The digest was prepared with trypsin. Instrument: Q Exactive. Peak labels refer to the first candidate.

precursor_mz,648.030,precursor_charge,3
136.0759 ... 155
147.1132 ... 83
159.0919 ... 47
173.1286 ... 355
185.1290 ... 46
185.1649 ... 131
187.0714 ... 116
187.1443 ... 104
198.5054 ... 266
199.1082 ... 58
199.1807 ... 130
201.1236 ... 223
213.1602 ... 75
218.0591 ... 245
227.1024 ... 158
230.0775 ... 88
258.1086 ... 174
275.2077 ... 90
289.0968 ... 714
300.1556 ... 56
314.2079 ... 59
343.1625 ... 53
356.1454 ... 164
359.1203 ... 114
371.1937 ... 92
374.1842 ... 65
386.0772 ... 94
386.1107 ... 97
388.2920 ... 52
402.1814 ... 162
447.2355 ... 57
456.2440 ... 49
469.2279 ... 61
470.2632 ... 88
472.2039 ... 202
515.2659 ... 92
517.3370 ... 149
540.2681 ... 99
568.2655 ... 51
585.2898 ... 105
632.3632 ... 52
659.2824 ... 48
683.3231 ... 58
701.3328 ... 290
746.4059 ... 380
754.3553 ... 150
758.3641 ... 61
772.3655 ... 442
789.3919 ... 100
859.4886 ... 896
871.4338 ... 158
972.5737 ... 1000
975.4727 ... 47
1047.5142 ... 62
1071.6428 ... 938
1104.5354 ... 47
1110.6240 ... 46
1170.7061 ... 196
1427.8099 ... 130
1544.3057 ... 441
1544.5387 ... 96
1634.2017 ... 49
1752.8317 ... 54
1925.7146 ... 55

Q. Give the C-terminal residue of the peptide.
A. K = lysine.

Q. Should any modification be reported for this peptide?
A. Yep: carbamidomethylation on C1.

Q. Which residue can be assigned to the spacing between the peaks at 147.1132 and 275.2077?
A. Peak-to-peak difference 128.0945; matches lysine (K), residue mass 128.0950.

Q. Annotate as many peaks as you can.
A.
147.1132	y1
185.1290	internal-AL
185.1649	internal-VI-CO
187.0714	internal-GE
213.1602	internal-VI
218.0591	b2
230.0775	internal-ND
258.1086	internal-GEA
275.2077	y2
289.0968	b3
300.1556	internal-LGE
343.1625	internal-LND
359.1203	internal-NDE
371.1937	internal-LGEA
374.1842	a4
388.2920	y3
402.1814	b4
456.2440	internal-ILND
472.2039	internal-LNDE
515.2659	b5
517.3370	y4
632.3632	y5
683.3231	b7-H2O
701.3328	b7
746.4059	y6
754.3553	b8-H2O
772.3655	b8
859.4886	y7
871.4338	b9
972.5737	y8
1071.6428	y9
1170.7061	y10
1427.8099	y13

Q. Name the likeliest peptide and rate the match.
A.
  C[Carbamidomethyl]GALLGEAVVILNDELKK - firm, 99%